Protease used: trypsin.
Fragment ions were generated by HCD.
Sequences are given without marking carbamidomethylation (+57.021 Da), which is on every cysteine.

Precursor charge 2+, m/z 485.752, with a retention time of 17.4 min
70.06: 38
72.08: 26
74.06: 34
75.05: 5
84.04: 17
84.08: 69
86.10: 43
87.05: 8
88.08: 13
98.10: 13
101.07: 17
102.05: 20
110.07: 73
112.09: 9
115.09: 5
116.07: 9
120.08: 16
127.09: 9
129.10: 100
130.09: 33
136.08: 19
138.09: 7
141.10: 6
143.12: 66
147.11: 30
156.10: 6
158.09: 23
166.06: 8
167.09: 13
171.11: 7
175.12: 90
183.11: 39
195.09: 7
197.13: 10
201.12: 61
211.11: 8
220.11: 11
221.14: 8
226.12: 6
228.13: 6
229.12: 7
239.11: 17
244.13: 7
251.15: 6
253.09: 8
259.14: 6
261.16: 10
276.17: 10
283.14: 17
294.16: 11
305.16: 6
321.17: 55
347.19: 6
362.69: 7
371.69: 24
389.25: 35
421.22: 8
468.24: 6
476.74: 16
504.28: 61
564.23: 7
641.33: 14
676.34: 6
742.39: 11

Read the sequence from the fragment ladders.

From precursor m/z 485.752 and charge 2+, the neutral mass comes to 969.489 Da.

In the y series, reading runs from the C-terminus and begins at water plus a proton (19.018):
y1 175.12: +156.10 = R
y2 276.17: +101.05 = T
y3 389.25: +113.08 = L/I
y4 504.28: +115.03 = D
y5 641.33: +137.05 = H
y6 742.39: +101.06 = T
How far from the last y ion to MH+? 228.11 = a gap that fits D + L/I, or E + V, or M + P (order open)

Combined: <228.11>THDLTR. These steps give only the mass of each gap. Mass does not tell L from I, so L stands for either.

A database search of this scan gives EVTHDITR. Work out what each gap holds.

Gap 228.11 -> EV (228.111)
Its calculated mass is 969.488 Da, and the precursor gives 969.489.

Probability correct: 0.99
Ions assigned: Imm-V 72.08; Imm-T 74.06; Imm-E-H2O 84.04; Imm-L/I 86.10; a1 102.05; Imm-H 110.07; Imm-R-NH3 112.09; y1-NH3 158.09; y1 175.12; a2 201.12; b2-H2O 211.11; b2 229.12; TH internal 239.11; y4-NH3++ 244.13; HD internal 253.09; y2-NH3 259.14; y2 276.17; y5++ 321.17; y6-H2O++ 362.69; y6++ 371.69; y3 389.25; precursor-H2O++ 476.74; y4 504.28; b5-H2O 564.23; y5 641.33; y6 742.39